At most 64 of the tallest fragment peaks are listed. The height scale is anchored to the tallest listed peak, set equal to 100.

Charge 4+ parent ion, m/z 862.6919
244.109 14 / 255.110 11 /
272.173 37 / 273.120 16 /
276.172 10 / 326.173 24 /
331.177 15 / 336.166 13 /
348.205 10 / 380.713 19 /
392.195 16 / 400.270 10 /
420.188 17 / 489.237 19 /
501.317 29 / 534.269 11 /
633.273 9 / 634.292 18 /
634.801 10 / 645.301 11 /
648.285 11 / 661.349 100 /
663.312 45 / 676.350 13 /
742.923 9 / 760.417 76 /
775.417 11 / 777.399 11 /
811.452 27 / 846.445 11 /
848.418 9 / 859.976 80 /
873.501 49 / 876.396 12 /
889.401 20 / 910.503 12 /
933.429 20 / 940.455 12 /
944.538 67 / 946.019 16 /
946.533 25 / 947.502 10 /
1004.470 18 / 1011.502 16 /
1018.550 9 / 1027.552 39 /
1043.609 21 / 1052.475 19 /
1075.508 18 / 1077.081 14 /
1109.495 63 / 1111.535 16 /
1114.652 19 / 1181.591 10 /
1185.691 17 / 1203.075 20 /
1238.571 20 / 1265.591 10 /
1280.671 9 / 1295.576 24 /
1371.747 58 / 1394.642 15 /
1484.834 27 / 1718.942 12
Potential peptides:
1) GTNFKDPEYGWVYATPHLGEAAVALVC[+57.0215]TKPR, probability 99%
Mods: carbamidomethylation on C27
Chemical formula: C157H235N41O45S
Error: +8.8 ppm
Bonds covered: 24 of 30
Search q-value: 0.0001
From protein: Strongly similar to cd1 nitrite reductase NirS (nirS, Q1Q4F5)
Position in protein: 460-490
Protein's organism: Kuenenia stuttgartiensis
Labelled peaks:
ion	m/z
y5	661.349
y16(2+)	859.976
y6	760.417
y8	944.538
b10	1109.495
y13	1371.747
y7	873.501
b6	663.312
y19(2+)	1027.552
y2	272.173
y4	501.317
y15(2+)	811.452
y14	1484.834
b11	1295.576
y9	1043.609
b8	889.401
b22(2+)	1203.075
y6(2+)	380.713
b9	1052.475
y10	1114.652
b4	420.188
y11	1185.691
a4	392.195
b3	273.120
y18(2+)	946.019
b12	1394.642
y5(2+)	331.177
y20(2+)	1077.081
int. GW	244.109
int. TPH	336.166
y17(2+)	910.503
y16	1718.942
b11(2+)	648.285
b3-18	255.110
b6-18	645.301
int. PHLGE	534.269
y3	400.270
int. PHL	348.205
int. FK	276.172
int. PEYGW	633.273
y19-18(2+)	1018.550
y14(2+)	742.923

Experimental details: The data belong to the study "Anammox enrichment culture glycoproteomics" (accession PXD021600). Species in the dataset: Candidatus Kuenenia stuttgartensis and Candidatus Brocadia sapporoensis. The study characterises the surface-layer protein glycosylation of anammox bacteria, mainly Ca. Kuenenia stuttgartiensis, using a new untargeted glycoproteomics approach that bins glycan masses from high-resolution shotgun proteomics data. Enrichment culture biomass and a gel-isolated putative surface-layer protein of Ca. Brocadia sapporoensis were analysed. Recorded for this sample: material: enrichment culture biomass. Protease used: trypsin. Fragmentation was carried out by HCD, with Q Exactive as the instrument.